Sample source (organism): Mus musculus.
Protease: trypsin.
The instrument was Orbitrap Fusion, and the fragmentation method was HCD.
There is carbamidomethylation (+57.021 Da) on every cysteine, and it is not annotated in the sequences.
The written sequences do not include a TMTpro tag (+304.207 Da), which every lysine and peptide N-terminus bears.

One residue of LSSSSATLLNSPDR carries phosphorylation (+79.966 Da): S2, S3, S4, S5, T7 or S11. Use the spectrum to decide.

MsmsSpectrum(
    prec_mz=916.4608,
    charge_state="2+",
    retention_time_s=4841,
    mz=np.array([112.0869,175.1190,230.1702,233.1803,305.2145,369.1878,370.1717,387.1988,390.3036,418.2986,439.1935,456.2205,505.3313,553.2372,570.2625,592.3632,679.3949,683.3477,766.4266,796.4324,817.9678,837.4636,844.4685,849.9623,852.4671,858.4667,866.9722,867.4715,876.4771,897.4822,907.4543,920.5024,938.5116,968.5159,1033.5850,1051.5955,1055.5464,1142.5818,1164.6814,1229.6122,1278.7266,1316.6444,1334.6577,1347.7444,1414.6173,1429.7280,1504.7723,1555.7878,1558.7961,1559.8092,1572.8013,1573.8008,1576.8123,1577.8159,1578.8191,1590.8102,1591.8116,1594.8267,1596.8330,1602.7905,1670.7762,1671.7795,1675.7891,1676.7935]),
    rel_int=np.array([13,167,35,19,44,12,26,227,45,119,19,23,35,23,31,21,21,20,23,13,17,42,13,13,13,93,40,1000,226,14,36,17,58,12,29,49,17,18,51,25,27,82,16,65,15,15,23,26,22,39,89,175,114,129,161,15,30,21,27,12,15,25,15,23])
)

With the modification on S11 there is a fit to b(7) at 938.5116, b(8) at 1051.5955 and b(9) at 1164.6814; with it on T7 there is not. What is seen for b(7) at 938.5116, b(8) at 1051.5955 and b(9) at 1164.6814 fits S11 and does not fit S5. The evidence from b(7) at 938.5116, b(8) at 1051.5955 and b(9) at 1164.6814 fits S11 and not S4. Position of the modification: S11. Written out: LSSSSATLLNS[Phospho]PDR.

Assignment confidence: near certain, 99%
Annotation: 112.0869 immonium R-NH3, 175.1190 y(1), 305.2145 intact tag, 369.1878 y(3)-H2O, 370.1717 y(3)-NH3, 387.1988 y(3), 390.3036 a(1), 418.2986 b(1), 439.1935 y(7)-NH3^2, 456.2205 y(4)-H3PO4, 505.3313 b(2), 570.2625 y(5)-H3PO4, 592.3632 b(3), 679.3949 b(4), 683.3477 y(6)-H3PO4, 766.4266 b(5), 796.4324 y(7)-H3PO4, 837.4636 b(6), 867.4715 p-H3PO4^2, 897.4822 y(8)-H3PO4, 907.4543 p-H2O^2, 920.5024 b(7)-H2O, 938.5116 b(7), 968.5159 y(9)-H3PO4, 1033.5850 b(8)-H2O, 1051.5955 b(8), 1055.5464 y(10)-H3PO4, 1142.5818 y(11)-H3PO4, 1164.6814 b(9), 1229.6122 y(12)-H3PO4, 1278.7266 b(10), 1316.6444 y(13)-H3PO4, 1347.7444 b(11)-H3PO4, 1414.6173 y(13)